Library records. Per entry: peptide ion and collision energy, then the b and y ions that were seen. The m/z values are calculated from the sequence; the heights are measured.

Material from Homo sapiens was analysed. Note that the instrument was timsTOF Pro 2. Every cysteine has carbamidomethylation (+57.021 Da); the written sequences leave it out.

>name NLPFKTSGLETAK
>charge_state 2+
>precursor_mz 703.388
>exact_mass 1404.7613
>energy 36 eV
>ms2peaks
319.198; 0.157 "y(3)"
472.255; 1.000 "b(4)"
705.378; 0.171 "y(7)"
788.430; 0.486 "b(7)"
806.425; 0.143 "y(8)"
934.520; 0.286 "y(9)"
1081.589; 0.157 "y(10)"
1178.642; 0.300 "y(11)"

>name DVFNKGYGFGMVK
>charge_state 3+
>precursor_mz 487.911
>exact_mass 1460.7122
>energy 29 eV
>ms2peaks
246.181; 1.000 "y(2)"
434.243; 0.476 "y(4)"
493.760; 0.222 "y(9)^2"
581.312; 0.476 "y(5)"
624.316; 0.381 "y(11)^2"
638.333; 0.206 "y(6)"
661.330; 0.159 "b(6)"
801.396; 0.159 "y(7)"
858.418; 0.762 "y(8)"
986.513; 0.190 "y(9)"

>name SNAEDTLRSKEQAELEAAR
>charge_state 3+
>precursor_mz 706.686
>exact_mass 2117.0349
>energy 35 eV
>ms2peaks
202.082; 0.489 "b(2)"
273.119; 0.500 "b(3)"
317.193; 0.364 "y(3)"
402.162; 0.466 "b(4)"
446.236; 0.477 "y(4)"
517.189; 0.682 "b(5)"
551.778; 0.239 "b(10)^2"
559.320; 0.591 "y(5)"
616.299; 0.932 "b(11)^2"
616.318; 0.455 "y(11)^2"
680.329; 0.273 "b(12)^2"
688.362; 0.614 "y(6)"
694.368; 0.739 "y(12)^2"
715.847; 0.307 "b(13)^2"
750.910; 0.557 "y(13)^2"
759.400; 0.830 "y(7)"
780.368; 0.591 "b(14)^2"
801.434; 0.136 "y(14)^2"
836.910; 0.364 "b(15)^2"
858.947; 0.250 "y(15)^2"
887.422; 0.534 "b(8)"
887.458; 0.114 "y(8)"
923.469; 1.000 "y(16)^2"
936.950; 0.705 "b(17)^2"
958.987; 0.705 "y(17)^2"
1016.501; 0.318 "y(9)"
1231.591; 0.136 "b(11)"

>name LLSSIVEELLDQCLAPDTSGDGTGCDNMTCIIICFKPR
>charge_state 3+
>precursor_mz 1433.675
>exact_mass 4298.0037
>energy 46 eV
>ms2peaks
613.392; 1.000 "b(6)"
820.450; 0.182 "y(6)"
1308.072; 0.618 "y(23)^2"
1343.590; 0.200 "y(24)^2"
1684.883; 0.382 "b(15)"

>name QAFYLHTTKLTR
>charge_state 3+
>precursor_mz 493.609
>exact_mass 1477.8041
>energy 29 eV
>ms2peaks
389.251; 0.555 "y(3)"
428.754; 0.871 "y(7)^2"
485.296; 0.297 "y(8)^2"
517.346; 0.287 "y(4)"
566.827; 0.752 "y(9)^2"
618.393; 0.762 "y(5)"
719.441; 1.000 "y(6)"
856.500; 0.327 "y(7)"
1132.647; 0.376 "y(9)"

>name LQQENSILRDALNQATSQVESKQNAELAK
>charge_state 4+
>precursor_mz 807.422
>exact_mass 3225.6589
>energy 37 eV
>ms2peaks
242.150; 1.000 "b(2)"
331.234; 0.492 "y(3)"
370.208; 0.672 "b(3)"
494.775; 0.164 "y(9)^2"
499.251; 0.343 "b(4)"
531.314; 0.687 "y(5)"
608.830; 0.164 "y(11)^2"
613.294; 0.179 "b(5)"
634.833; 0.149 "b(11)^2"
645.357; 0.925 "y(6)"
672.859; 0.418 "y(12)^2"
716.376; 0.806 "y(13)^2"
748.397; 0.388 "b(13)^2"
773.415; 0.880 "y(7)"
802.418; 0.582 "y(15)^2"
988.542; 0.149 "y(9)"
1015.529; 0.702 "y(19)^2"
1117.585; 0.328 "y(10)"
1268.659; 0.716 "b(11)"
1431.744; 0.791 "y(13)"

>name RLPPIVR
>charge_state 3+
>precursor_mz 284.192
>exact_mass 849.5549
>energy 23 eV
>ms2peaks
270.192; 0.319 "b(2)"
274.187; 0.333 "y(2)"
347.734; 0.406 "y(6)^2"
367.245; 0.753 "b(3)"
387.271; 0.884 "y(3)"
484.324; 1.000 "y(4)"
581.377; 0.449 "y(5)"

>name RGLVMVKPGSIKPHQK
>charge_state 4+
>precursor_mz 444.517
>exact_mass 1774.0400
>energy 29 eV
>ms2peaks
255.145; 0.518 "y(4)^2"
275.171; 0.309 "y(2)"
327.214; 0.200 "b(3)"
412.230; 0.446 "y(3)"
426.282; 0.418 "b(4)"
441.273; 1.000 "b(8)^2"
496.288; 0.436 "y(9)^2"
509.283; 0.691 "y(4)"
557.323; 0.109 "b(5)"
560.335; 0.218 "y(10)^2"
656.391; 0.455 "b(6)"
784.486; 0.500 "b(7)"
894.516; 0.273 "y(8)"

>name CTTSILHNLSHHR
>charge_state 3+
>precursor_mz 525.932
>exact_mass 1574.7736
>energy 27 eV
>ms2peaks
262.086; 0.347 "b(2)"
507.273; 0.639 "y(8)^2"
536.269; 0.542 "y(4)"
563.815; 0.139 "y(9)^2"
607.331; 1.000 "y(10)^2"
657.855; 0.139 "y(11)^2"
708.379; 0.542 "y(12)^2"
763.396; 0.319 "y(6)"
900.455; 0.139 "y(7)"
1013.539; 0.167 "y(8)"

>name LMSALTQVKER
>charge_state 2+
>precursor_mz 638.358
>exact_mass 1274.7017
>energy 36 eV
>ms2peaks
332.164; 0.891 "b(3)"
403.201; 0.400 "b(4)"
432.257; 0.636 "y(3)"
531.325; 1.000 "y(4)"
659.383; 0.509 "y(5)"
760.431; 0.945 "y(6)"
873.515; 0.909 "y(7)"
944.552; 0.691 "y(8)"
1031.584; 0.655 "y(9)"
1101.597; 0.182 "b(10)"
1162.625; 0.182 "y(10)"